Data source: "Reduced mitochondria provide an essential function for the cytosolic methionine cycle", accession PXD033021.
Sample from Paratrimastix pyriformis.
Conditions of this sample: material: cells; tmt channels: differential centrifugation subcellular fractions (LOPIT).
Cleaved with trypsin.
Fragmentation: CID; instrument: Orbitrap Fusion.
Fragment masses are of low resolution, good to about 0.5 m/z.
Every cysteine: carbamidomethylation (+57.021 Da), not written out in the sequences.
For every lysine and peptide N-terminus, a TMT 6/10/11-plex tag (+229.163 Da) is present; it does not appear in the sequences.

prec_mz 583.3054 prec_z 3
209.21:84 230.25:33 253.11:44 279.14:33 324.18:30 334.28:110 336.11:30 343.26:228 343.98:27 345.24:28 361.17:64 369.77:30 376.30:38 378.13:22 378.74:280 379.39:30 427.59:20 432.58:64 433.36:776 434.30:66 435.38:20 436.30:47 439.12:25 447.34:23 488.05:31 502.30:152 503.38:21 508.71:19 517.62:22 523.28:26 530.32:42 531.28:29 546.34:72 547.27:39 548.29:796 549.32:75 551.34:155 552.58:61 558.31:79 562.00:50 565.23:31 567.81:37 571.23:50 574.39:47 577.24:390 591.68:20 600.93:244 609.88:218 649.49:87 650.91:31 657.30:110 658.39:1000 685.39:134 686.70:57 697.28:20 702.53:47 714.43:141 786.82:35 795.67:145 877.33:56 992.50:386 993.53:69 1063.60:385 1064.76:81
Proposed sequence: DVNVGYDAHN[Deamidated]GK
Certainty: confident, 99%
Calculated mass: 1746.8943 Da | Error: +0.1 ppm | Intensity explained: 73% | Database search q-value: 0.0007 | Precursor neutral mass: 1746.894 Da
Matched peaks: {"y1 +K": 376.30, "y2 +G": 433.36, "y3 +N[Deamidated]": 548.29, "y4 +H": 685.39, "y4^2": 343.26, "y5^2 +A": 378.74, "y6^2 +D": 436.30, "y8^2 +GY": 546.34, "y11^2 +VNV": 702.53, "b1 +D": 345.24, "b3 +VN": 558.31, "b4 +V": 657.30, "b5 +G": 714.43, "b7 +YD": 992.50, "b8 +A": 1063.60, "b9^2 +H": 600.93, "b10^2 +N[Deamidated]": 658.39, "b8-H2O^2": 523.28, "b10-H2O^2": 649.49, "precursor-H2O^3": 577.24, "y2 isotope": 434.30, "y3 isotope": 549.32, "b7 isotope": 993.53, "b8 isotope": 1064.76}